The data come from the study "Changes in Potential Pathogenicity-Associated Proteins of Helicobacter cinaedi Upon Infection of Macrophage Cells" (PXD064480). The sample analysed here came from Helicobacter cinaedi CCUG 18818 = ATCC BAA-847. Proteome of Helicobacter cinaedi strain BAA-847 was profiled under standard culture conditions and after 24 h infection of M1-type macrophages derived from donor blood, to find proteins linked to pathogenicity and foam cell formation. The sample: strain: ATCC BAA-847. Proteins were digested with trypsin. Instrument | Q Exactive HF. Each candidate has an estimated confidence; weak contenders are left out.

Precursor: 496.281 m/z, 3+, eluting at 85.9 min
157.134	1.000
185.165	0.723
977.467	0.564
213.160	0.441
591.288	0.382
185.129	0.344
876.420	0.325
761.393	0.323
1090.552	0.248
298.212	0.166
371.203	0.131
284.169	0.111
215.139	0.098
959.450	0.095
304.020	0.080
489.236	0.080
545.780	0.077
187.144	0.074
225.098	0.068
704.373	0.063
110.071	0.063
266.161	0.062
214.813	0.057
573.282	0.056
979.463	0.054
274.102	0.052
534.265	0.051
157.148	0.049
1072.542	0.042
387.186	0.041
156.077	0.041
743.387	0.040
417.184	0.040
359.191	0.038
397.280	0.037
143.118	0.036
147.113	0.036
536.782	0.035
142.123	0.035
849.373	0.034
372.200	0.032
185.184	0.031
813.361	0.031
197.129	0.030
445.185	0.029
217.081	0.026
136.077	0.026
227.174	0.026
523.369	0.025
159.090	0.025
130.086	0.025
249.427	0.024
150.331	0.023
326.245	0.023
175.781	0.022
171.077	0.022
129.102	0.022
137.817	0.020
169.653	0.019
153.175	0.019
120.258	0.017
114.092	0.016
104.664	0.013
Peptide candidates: {"AILVITDGIGYSHK": "99%"}
PTMs: none
Share of listed intensity explained: 88%
Organism: Helicobacter cinaedi
Measured neutral mass: 1485.821 Da
Peaks accounted for:
a2: 157.134
int(LV-CO): 185.165
y9: 977.467
int(LV): 213.160
y5: 591.288
b2: 185.129
y8: 876.420
y7: 761.393
y10: 1090.552
b3: 298.212
y3: 371.203
y2: 284.169
int(IT): 215.139
y9-H2O: 959.450
y9++: 489.236
y10++: 545.780
int(IT-CO): 187.144
int(SH): 225.098
y6: 704.373
imm H: 110.071
y2-H2O: 266.161
y5-H2O: 573.282
int(TDG): 274.102
y4: 534.265
y10-H2O: 1072.542
int(ITDG): 387.186
y7-H2O: 743.387
b4: 397.280
y1: 147.113
y7-H2O++: 372.200
int(IT-H2O): 197.129
int(GYSH): 445.185
int(TD): 217.081
imm Y: 136.077
int(IL): 227.174
y1-NH3: 130.086
int(ILV): 326.245
y1-H2O: 129.102